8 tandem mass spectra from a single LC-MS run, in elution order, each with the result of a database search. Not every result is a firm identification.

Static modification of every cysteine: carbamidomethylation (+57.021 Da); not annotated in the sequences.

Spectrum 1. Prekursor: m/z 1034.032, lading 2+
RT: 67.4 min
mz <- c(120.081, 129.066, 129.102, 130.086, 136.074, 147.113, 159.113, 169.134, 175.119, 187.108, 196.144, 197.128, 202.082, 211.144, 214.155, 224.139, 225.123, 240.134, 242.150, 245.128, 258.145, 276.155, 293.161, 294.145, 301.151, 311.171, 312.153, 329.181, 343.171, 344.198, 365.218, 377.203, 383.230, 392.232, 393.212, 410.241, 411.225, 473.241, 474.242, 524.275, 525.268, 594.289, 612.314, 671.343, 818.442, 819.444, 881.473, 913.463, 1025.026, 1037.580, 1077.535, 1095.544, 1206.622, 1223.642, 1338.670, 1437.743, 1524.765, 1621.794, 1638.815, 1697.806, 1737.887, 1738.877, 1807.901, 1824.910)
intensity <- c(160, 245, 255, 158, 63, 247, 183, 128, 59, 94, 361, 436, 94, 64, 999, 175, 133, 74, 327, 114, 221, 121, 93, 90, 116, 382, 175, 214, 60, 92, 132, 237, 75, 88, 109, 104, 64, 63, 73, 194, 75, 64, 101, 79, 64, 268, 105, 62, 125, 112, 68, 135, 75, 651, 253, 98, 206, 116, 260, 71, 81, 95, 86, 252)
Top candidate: QISVNSVDGERPLFFTEK via the M+1 peak
ID confidence: 0.99
Alternatives: none in contention
Protein: Uncharacterized protein (TDE_1585, Q73MC4); Neutral mass: 2066.049 Da (M+1 peak)
Assignments: 120.081: immonium F; 129.102: y1-H2O; 130.086: y1-NH3; 147.113: y1; 159.113: SV-CO internal; 187.108: SV internal; 202.082: NS internal; 211.144: PL internal; 214.155: a2; 224.139: b2-H2O; 225.123: b2-NH3; 242.150: b2; 258.145: y2-H2O; 276.155: y2; 301.151: SVN internal; 311.171: b3-H2O; 312.153: b3-NH3; 329.181: b3; 343.171: GER internal; 377.203: y3; 410.241: b4-H2O; 411.225: b4-NH3; 524.275: y4; 525.268: b5-NH3; 671.343: y5; 881.473: y7; 1025.026: precursor-NH3++; 1037.580: y8; 1206.622: y10-NH3; 1223.642: y10; 1338.670: y11; 1437.743: y12; 1524.765: y13; 1621.794: y14-NH3; 1638.815: y14; 1737.887: y15; 1738.877: y15 M+1; 1807.901: y16-NH3; 1824.910: y16

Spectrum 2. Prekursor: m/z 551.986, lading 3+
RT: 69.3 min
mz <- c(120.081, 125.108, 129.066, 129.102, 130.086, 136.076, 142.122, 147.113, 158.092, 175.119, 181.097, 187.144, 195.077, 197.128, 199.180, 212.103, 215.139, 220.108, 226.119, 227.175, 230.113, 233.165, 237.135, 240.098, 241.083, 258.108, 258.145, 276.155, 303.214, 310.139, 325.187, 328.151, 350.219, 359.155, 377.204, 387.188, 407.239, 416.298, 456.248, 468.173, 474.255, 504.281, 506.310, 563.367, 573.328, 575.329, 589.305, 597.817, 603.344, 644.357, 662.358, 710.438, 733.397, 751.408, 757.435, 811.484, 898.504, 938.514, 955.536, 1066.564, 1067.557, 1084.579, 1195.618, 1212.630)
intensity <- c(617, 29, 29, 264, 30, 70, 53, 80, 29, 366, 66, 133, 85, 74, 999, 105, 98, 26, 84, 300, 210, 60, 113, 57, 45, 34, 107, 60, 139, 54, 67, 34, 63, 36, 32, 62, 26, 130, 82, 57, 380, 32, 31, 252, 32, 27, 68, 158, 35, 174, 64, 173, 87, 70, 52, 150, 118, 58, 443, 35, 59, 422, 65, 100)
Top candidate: LILTQEGSTFFIKR via the M+1 peak
ID confidence: 0.99
Alternatives: none in contention
Protein: Uncharacterized protein (TDE_1128, Q73NM4); Neutral mass: 1652.936 Da (M+1 peak)
Assignments: 120.081: immonium F; 158.092: y1-NH3; 175.119: y1; 187.144: LT-CO internal; 197.128: LT-H2O internal; 199.180: a2; 212.103: TQ-H2O internal; 215.139: LT internal; 227.175: b2; 230.113: TQ internal; 240.098: QE-H2O internal; 258.108: QE internal; 303.214: y2; 359.155: TQE internal; 416.298: y3; 563.367: y4; 597.817: y10-H2O++; 710.438: y5; 811.484: y6; 938.514: y8-NH3; 955.536: y8; 1066.564: y9-H2O; 1067.557: y9-NH3; 1084.579: y9; 1195.618: y10-NH3; 1212.630: y10

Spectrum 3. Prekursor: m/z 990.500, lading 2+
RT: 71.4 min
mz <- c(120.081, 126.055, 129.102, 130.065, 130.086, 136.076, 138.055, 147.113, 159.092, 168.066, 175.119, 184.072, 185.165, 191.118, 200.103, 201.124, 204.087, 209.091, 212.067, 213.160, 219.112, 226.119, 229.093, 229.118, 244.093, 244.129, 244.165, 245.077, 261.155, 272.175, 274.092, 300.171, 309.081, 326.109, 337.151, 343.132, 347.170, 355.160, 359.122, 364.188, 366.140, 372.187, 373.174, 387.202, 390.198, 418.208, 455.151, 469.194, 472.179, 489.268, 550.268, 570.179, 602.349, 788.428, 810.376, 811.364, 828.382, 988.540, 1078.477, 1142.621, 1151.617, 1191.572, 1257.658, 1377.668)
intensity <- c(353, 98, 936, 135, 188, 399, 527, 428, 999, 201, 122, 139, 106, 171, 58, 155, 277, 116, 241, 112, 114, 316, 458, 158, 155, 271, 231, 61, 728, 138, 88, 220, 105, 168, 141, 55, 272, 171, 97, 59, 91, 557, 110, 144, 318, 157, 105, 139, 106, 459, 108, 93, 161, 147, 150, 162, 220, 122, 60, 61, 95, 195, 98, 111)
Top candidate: NNNEDKLYSLWIVENK via the M+1 peak
ID confidence: 0.99
Alternatives: none in contention
Protein: Conserved domain protein (TDE_0752, Q73PP5); Neutral mass: 1978.985 Da (M+1 peak)
Assignments: 129.102: y1-H2O; 130.086: y1-NH3; 136.076: immonium Y; 147.113: y1; 159.092: immonium W; 185.165: IV-CO internal; 201.124: SL internal; 212.067: b2-NH3; 213.160: IV internal; 229.093: b2; 229.118: VE internal; 244.093: NE internal; 244.129: y2-NH3; 245.077: ED internal; 261.155: y2; 272.175: LW-CO internal; 300.171: LW internal; 326.109: b3-NH3; 343.132: b3; 359.122: NED internal; 364.188: LYS internal; 372.187: y3-H2O; 373.174: y3-NH3; 387.202: SLW internal; 390.198: y3; 455.151: b4-NH3; 472.179: b4; 489.268: y4; 550.268: YSLW internal; 570.179: b5-NH3; 602.349: y5; 788.428: y6; 810.376: b7-H2O; 811.364: b7-NH3; 828.382: b7; 988.540: y8; 1078.477: b9; 1151.617: y9; 1191.572: b10

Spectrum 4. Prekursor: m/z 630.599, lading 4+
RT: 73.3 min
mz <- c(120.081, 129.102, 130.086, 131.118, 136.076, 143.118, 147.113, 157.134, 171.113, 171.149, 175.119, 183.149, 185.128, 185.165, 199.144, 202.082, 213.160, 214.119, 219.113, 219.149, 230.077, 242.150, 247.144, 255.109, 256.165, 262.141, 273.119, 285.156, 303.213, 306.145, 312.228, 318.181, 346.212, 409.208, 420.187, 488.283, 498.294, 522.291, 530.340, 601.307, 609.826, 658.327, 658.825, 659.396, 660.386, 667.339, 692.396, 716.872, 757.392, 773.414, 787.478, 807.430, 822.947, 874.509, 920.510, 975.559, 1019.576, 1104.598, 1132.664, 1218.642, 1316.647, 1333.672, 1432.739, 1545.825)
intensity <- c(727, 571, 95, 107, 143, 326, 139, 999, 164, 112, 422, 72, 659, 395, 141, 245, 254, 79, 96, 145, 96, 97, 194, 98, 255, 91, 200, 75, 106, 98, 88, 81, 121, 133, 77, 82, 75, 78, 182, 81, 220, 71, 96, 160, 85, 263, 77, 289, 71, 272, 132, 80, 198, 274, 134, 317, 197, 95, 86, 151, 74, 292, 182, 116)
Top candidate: ALAVNSAFVVLVDNETSKENIKR via the M+2 peak
ID confidence: 0.98
Alternatives: none in contention
Protein: UPF0033 domain-containing protein (TDE_2466, Q73JR8); Neutral mass: 2518.367 Da (M+2 peak)
Assignments: 120.081: immonium F; 143.118: AV-CO internal; 157.134: a2; 171.113: AV internal; 171.149: VV-CO internal; 175.119: y1; 185.128: b2; 185.165: VL-CO internal; 199.144: VV internal; 202.082: NS internal; 213.160: VL internal; 214.119: VN internal; 219.113: AF internal; 219.149: FV-CO internal; 230.077: DN internal; 247.144: FV internal; 255.109: NSA-H2O internal; 256.165: b3; 273.119: NSA internal; 285.156: AVN internal; 303.213: y2; 306.145: SAF internal; 312.228: VVL internal; 318.181: AFV internal; 346.212: FVV internal; 420.187: NSAF internal; 488.283: y8++; 530.340: y4; 601.307: y10-NH3++; 609.826: y10++; 658.327: y11-H2O++; 658.825: y11-NH3++; 667.339: y11++; 716.872: y12++; 757.392: b8-NH3; 773.414: y13++; 787.478: y6; 822.947: y14++; 874.509: y7; 975.559: y8; 1104.598: y9; 1218.642: y10; 1316.647: y11-NH3; 1333.672: y11; 1432.739: y12; 1545.825: y13

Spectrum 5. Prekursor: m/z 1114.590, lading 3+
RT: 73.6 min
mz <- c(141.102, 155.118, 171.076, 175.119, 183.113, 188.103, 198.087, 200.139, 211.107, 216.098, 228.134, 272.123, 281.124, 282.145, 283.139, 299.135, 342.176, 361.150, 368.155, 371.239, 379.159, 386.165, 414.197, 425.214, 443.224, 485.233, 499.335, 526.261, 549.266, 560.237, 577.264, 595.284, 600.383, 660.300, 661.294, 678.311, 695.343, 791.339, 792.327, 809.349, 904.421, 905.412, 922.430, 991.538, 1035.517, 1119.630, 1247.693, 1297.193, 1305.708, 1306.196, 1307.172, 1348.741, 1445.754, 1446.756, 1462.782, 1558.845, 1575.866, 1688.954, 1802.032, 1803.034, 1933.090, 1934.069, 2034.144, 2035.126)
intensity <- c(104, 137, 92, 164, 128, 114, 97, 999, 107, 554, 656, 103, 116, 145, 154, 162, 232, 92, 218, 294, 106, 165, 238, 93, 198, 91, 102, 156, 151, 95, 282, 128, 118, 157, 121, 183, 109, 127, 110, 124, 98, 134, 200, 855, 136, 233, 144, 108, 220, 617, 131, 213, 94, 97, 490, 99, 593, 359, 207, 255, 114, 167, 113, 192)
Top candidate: NINTTSVPTTNYTMLIINTQKPYMTKPVR via the M+2 peak
ID confidence: 0.95
Alternatives: none in contention
Protein: Oligopeptide/dipeptide ABC transporter, peptide-binding protein (TDE_1273, Q73N82); Neutral mass: 3340.748 Da (M+2 peak)
Assignments: 175.119: y1; 188.103: NT-CO internal; 198.087: NT-H2O internal; 200.139: a2; 211.107: b2-NH3; 216.098: NT internal; 228.134: b2; 342.176: b3; 361.150: TNY-H2O internal; 371.239: y3; 379.159: TNY internal; 414.197: PTTN internal; 425.214: b4-H2O; 443.224: b4; 499.335: y4; 526.261: b5-H2O; 577.264: PTTNY internal; 600.383: y5; 678.311: PTTNYT internal; 991.538: y8; 1119.630: y9; 1247.693: y10; 1348.741: y11; 1445.754: y12-NH3; 1446.756: y12-NH3 M+1; 1462.782: y12; 1558.845: y13-NH3; 1575.866: y13; 1688.954: y14; 1802.032: y15; 1803.034: y15 M+1; 1933.090: y16

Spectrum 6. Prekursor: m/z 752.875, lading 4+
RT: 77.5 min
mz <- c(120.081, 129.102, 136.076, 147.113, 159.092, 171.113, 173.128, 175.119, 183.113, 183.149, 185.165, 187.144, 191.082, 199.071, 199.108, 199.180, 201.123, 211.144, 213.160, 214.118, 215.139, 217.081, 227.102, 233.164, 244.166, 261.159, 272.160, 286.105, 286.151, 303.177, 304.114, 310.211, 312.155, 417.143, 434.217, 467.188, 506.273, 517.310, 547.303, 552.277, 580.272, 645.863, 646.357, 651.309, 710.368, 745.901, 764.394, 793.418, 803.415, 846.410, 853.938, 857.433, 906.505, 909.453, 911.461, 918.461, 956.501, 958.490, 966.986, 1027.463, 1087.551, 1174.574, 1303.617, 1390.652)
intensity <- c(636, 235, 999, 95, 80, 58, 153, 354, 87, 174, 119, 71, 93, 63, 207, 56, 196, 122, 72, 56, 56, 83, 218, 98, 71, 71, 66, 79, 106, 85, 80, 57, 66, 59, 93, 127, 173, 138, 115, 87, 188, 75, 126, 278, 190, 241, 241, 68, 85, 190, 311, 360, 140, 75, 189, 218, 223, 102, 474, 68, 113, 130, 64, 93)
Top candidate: AEEHLALFYPETDAERLDLFETLQR via the M+2 peak
ID confidence: 0.99
Alternatives: none in contention
Protein: Uncharacterized AAA domain-containing protein ycf46 (TDE_1329, Q73N27); Neutral mass: 3007.471 Da (M+2 peak)
Assignments: 120.081: immonium F; 136.076: immonium Y; 175.119: y1; 187.144: TL-CO internal; 199.071: TD-H2O internal; 199.108: PE-CO internal; 215.139: TL internal; 217.081: TD internal; 227.102: PE internal; 233.164: LF-CO internal; 261.159: LF internal; 286.151: y2-NH3; 303.177: y2; 467.188: b4; 517.310: y4; 552.277: a5; 580.272: b5; 645.863: y10++; 646.357: y5; 651.309: b6; 745.901: y12++; 764.394: b7; 793.418: y6; 803.415: y13++; 853.938: y14++; 906.505: y7; 909.453: y15-H2O++; 911.461: b8; 918.461: y15++; 966.986: y16++

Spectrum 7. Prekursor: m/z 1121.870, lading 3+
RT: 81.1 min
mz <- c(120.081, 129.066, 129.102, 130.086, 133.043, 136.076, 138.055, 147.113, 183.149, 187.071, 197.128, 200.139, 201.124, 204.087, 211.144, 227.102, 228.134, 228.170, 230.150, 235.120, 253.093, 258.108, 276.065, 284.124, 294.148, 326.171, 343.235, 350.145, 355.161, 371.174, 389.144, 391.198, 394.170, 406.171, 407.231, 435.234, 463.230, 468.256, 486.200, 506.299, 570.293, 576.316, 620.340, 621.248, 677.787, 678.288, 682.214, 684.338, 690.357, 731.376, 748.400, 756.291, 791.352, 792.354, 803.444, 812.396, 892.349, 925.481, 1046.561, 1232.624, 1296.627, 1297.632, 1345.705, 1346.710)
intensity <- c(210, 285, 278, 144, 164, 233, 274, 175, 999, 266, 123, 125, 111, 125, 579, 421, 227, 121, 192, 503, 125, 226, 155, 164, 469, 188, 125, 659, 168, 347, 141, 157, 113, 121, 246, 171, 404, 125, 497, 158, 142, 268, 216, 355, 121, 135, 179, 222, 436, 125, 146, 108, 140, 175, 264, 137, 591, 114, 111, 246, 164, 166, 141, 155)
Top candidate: AGEPLCDGSFDPHDILNILGENALQNYLM[+15.9949]K via the M+3 peak
ID confidence: 0.85
Alternatives: none in contention
Protein: DNA-directed RNA polymerase subunit beta' (rpoC, Q73JJ8); Neutral mass: 3362.588 Da (M+3 peak)
Assignments: 120.081: immonium F; 129.066: b2; 129.102: y1-H2O; 130.086: y1-NH3; 133.043: immonium C(cam); 136.076: immonium Y; 147.113: y1; 230.150: y2-CH4SO; 258.108: b3; 294.148: y2; 343.235: y3-CH4SO; 355.161: b4; 407.231: y3; 506.299: y4-CH4SO; 570.293: y4; 620.340: y5-CH4SO; 684.338: y5; 748.400: y6-CH4SO; 812.396: y6; 925.481: y7; 1046.561: y9-CH4SO; 1232.624: y11-CH4SO; 1296.627: y11; 1297.632: y11 M+1; 1345.705: y12-CH4SO; 1346.710: y12-CH4SO M+1

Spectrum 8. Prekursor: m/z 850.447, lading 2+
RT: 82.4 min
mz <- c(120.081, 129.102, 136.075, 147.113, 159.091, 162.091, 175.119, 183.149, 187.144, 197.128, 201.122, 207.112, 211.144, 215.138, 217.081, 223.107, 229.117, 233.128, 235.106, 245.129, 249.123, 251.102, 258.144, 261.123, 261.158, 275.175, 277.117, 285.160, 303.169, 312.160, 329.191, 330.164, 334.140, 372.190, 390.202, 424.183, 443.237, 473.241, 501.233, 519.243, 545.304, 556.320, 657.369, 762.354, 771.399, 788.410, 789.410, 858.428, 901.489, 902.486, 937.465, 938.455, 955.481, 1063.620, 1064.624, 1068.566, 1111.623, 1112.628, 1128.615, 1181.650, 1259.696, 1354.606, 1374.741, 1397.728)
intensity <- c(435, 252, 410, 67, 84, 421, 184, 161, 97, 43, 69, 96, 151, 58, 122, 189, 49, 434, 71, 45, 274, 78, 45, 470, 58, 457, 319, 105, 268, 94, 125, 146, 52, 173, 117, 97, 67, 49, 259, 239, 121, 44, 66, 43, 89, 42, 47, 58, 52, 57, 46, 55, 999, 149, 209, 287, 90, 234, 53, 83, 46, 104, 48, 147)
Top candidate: [+42.0106]-FISEILPSPEGALER
ID confidence: 0.80
Alternatives: none in contention
Neutral mass: 1698.879 Da
Assignments: 120.081: immonium F; 162.091: a1; 175.119: y1; 183.149: LP-CO internal; 201.122: IS internal; 211.144: LP internal; 217.081: SE internal; 275.175: a2; 285.160: b2-H2O; 303.169: b2; 330.164: ISE internal; 372.190: b3-H2O; 390.202: b3; 501.233: b4-H2O; 519.243: b4; 545.304: y5; 771.399: y7; 858.428: y8; 937.465: y9-H2O; 938.455: y9-NH3; 955.481: y9; 1068.566: y10; 1181.650: y11; 1397.728: y13

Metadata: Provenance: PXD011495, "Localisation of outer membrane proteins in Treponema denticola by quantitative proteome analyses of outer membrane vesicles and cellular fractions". Organism of origin: Treponema denticola ATCC 35405. Conditions of this sample: strain: ATCC 35405. The proteins had been digested by trypsin. Mass spectrometer: Q Exactive.